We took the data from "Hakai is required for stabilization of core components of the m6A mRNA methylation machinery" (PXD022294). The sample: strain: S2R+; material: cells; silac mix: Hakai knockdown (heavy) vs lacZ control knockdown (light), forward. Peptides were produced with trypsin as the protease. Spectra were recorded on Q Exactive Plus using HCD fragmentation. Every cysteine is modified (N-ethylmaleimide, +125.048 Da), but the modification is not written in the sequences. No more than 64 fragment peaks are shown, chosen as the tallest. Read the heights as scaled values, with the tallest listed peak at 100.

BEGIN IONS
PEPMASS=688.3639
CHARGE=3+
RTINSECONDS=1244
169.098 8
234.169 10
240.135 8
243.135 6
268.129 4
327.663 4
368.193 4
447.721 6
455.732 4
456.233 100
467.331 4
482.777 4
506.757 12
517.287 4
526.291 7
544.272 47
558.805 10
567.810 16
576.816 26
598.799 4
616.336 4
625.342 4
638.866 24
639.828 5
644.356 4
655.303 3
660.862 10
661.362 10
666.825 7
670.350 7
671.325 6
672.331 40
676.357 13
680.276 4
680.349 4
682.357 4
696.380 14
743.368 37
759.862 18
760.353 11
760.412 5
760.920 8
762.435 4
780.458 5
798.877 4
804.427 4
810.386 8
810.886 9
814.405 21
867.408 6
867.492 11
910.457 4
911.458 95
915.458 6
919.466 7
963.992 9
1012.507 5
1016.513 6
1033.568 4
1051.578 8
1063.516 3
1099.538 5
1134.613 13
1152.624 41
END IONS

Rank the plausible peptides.
K[Label:13C(6)15N(2)]PPK[Label:13C(6)15N(2)]PTDSPSTPAAQSGGTGR[Label:13C(6)15N(4)]
Match probability: 99%

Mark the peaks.
internal-PA 169.098 | b2+ 234.169 | internal-PAA 240.135 | y7-H2O++ 327.663 | internal-PAAQ 368.193 | y10-NH3++ 447.721 | y10++ 456.233 | b4+ 467.331 | b9++ 482.777 | y11++ 506.757 | b10-H2O++ 517.287 | b10++ 526.291 | y6+ 544.272 | b11-H2O++ 567.810 | b11++ 576.816 | y13++ 598.799 | b12-H2O++ 616.336 | b12++ 625.342 | y7-NH3+ 655.303 | b13++ 660.862 | b13++ isotope 661.362 | y7+ 672.331 | precursor-H2O+++ 682.357 | b14++ 696.380 | y8+ 743.368 | b15++ 760.412 | b15++ isotope 760.920 | b7+ 780.458 | y17++ 798.877 | y9+ 814.405 | b8+ 867.492 | y10+ 911.458 | y19++ 915.458 | y20++ 963.992 | y11+ 1012.507 | b10-H2O+ 1033.568 | b10+ 1051.578 | y12+ 1099.538 | b11-H2O+ 1134.613 | b11+ 1152.624

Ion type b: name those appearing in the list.
b2, b4, b7, b8, b9, b10, b11, b12, b13, b14 and b15.

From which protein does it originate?
Relative of woc, isoform C (row, A0A0B4KER0), residues 81 to 101.

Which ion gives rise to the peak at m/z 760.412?
It is b15++ at m/z 760.412: the first 15 residues (KPPKPTDSPSTPAAQ), charge 2+.